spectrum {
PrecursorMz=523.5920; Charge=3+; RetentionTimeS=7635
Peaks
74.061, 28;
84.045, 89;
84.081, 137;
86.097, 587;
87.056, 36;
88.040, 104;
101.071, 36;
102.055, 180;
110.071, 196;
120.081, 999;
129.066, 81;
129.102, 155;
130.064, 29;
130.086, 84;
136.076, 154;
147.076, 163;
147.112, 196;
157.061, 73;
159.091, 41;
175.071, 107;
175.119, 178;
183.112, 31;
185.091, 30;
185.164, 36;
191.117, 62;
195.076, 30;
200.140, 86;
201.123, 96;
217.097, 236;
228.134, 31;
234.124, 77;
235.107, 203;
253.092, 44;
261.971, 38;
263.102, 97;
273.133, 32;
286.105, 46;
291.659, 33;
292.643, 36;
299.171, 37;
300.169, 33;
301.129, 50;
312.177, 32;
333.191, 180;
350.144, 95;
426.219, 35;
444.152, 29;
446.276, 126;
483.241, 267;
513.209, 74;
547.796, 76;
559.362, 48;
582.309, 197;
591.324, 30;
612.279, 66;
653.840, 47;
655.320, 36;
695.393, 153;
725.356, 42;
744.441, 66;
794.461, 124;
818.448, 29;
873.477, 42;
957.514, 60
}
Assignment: FDPDHYVLVGNHR [confident]
Modified residues: none
Monoisotopic mass: 1567.7532 Da
Precursor error: +0.6 ppm
Share of listed intensity explained: 57%
Backbone bonds with an ion: 9 of 12
Neutral mass: 1567.754 Da
Matched peaks: {"y1+": 175.119, "y2+": 312.177, "y3+": 426.219, "y4+": 483.241, "y5+": 582.309, "y5++": 291.659, "y6+": 695.393, "y7+": 794.461, "y9++": 547.796, "y11++": 653.840, "b2+": 263.102, "a2+": 235.107, "internal DH": 253.092, "internal HY-CO": 273.133, "internal HY": 301.129, "internal PDH": 350.144, "internal PDHY": 513.209, "internal PDHYV": 612.279, "internal PDHYVL": 725.356, "imm. L/I": 86.097, "imm. N": 87.056, "imm. D": 88.040, "imm. H": 110.071, "imm. F": 120.081, "imm. Y": 136.076}
Probably co-isolated: SSENAILWK/2 at m/z 524.28, with y1+ 147.112, b2+ 175.071, y2+ 333.191, y3+ 446.276, y4+ 559.362, y6+ 744.441, y7+ 873.477

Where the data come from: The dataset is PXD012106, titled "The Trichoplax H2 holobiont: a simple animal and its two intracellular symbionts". Sample source (organism): Trichoplax sp. H2. Digested with trypsin. The instrument was Q Exactive, and the fragmentation method was HCD.